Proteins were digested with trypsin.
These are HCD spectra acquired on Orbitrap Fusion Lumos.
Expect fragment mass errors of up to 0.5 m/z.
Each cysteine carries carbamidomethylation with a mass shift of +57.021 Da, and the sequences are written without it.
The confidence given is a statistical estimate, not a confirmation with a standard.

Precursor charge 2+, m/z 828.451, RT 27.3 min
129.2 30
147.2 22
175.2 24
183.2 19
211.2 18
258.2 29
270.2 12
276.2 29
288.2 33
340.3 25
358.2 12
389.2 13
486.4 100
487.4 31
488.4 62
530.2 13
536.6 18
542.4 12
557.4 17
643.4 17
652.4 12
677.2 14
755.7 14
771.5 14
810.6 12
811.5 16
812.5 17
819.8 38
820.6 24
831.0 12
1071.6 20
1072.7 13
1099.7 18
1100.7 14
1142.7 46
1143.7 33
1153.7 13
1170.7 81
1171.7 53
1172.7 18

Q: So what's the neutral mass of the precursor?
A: First m/z − 1.00728, then × 2: 1654.887 Da.

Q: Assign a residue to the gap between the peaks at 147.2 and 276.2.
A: Peak-to-peak difference 129.0; matches glutamate (E), residue mass 129.0.

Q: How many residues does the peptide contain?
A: The peptide is 14 residues long.

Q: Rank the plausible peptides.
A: {"ERDELKTNLAPLEK": 0.99}

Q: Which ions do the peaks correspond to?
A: y4 486.4 | b10 1170.7 | b10 13C 1171.7 | a10 1142.7 | p-H2O²⁺ 819.8 | y4 13C 487.4 | y1-H2O 129.2 | y2 276.2 | a2 or y2-H2O 258.2 | y1 147.2 | a9 1071.6 | b9 1099.7 | y5 557.4 | b5 643.4 | b6 771.5 | b9 13C 1100.7 | b4 530.2 | y3 389.2 | b10-NH3 1153.7 | y6-H2O 652.4

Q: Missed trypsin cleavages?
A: Yes: after R2 and K6 (2 in all).

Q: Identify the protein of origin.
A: Uncharacterized protein (A0A913WWE5), residues 470 to 483.

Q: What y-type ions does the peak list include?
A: y1, y2, y3, y4 and y5.